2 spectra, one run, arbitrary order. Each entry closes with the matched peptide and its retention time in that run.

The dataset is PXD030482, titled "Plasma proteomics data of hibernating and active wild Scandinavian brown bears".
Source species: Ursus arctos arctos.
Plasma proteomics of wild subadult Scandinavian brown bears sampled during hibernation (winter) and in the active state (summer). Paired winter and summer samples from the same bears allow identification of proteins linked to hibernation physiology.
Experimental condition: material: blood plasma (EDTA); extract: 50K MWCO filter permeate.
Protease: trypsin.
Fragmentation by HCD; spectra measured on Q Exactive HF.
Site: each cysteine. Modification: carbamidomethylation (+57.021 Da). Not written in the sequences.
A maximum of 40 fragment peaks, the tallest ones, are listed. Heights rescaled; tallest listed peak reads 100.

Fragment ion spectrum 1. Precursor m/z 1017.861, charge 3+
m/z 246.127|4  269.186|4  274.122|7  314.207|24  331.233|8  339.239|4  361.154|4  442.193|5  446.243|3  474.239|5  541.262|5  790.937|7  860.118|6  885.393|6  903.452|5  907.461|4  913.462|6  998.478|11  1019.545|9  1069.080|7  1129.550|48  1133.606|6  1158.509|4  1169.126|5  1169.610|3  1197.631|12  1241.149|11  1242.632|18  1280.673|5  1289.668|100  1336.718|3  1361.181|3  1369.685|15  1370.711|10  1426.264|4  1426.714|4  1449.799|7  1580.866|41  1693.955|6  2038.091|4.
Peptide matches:
1) SLLCPSGAEVSEQLPLKLPENVVEESAR: near certain, 99%
Matched peaks: y24++ at 1289.668; y10 at 1129.550; y14 at 1580.866; b3 at 314.207; y11 at 1242.632; y25++ at 1369.685; y22++ at 1197.631; y23++ at 1241.149; y18++ at 1019.545; int LC at 274.122; y19++ at 1069.080; y14++ at 790.937; y20++ at 1133.606; y15 at 1693.955; y25+++ at 913.462; int PSGAE at 442.193; y24-H2O++ at 1280.673; int PSGAEV at 541.262; b4 at 474.239; y8 at 903.452; y21++ at 1169.126; int PLK at 339.239; int LC-CO at 246.127; y18 at 2038.091; y25-NH3++ at 1361.181; a4 at 446.243
Eluted at 36.1 min

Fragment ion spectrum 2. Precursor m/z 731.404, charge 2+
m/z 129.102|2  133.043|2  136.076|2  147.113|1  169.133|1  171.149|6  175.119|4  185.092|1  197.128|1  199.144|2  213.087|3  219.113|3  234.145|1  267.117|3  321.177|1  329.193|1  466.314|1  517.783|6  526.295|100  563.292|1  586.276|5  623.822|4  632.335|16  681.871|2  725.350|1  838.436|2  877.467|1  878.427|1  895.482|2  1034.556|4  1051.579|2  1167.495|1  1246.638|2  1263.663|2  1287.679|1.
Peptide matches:
1) VVPDPVLRPCPGR: near certain, 99%
Matched peaks: y9++ at 526.295; y11++ at 632.335; y9-NH3++ at 517.783; a2 at 171.149; y5 at 586.276; y11-NH3++ at 623.822; y1 at 175.119; y9-NH3 at 1034.556; int PD at 213.087; y11-NH3 at 1246.638; y7-NH3 at 838.436; b2 at 199.144; y11 at 1263.663; y12++ at 681.871; y9 at 1051.579; Imm-C(cam) at 133.043; y3 at 329.193; y6-NH3 at 725.350; int VP-CO at 169.133; int PVLR at 466.314; int PD-CO at 185.092; int VP at 197.128; b12 at 1287.679
Eluted at 23.1 min